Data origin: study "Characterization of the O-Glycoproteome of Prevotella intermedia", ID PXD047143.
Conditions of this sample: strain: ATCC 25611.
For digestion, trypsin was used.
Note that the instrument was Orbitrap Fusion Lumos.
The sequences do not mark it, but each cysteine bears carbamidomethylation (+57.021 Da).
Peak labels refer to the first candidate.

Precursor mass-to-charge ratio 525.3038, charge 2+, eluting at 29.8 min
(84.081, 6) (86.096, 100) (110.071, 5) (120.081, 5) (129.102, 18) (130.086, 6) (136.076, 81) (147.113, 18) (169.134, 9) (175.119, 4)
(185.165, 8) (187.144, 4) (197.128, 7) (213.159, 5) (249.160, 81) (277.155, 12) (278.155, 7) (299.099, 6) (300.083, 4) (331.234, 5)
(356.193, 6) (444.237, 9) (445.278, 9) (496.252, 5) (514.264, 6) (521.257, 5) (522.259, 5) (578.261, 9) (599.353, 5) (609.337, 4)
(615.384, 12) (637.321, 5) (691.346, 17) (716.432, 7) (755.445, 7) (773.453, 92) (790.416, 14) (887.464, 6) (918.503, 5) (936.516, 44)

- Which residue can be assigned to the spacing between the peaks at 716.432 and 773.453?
  The gap amounts to 57.021; the matching residue is glycine (G) at residue mass 57.021.

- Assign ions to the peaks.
  84.081 imm K-NH3, 86.096 imm L/I, 129.102 y1-H2O, 130.086 y1-NH3, 136.076 imm Y, 147.113 y1, 249.160 a2, 277.155 b2, 331.234 y3, 356.193 int GINA, 445.278 y4, 615.384 y6, 716.432 y7, 755.445 y8-H2O, 773.453 y8, 790.416 b8, 918.503 y9-H2O, 936.516 y9

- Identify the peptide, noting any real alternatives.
  IYGTGINAIK
Estimated confidence: 99%

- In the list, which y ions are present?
  y1, y3, y4, y6, y7, y8 and y9.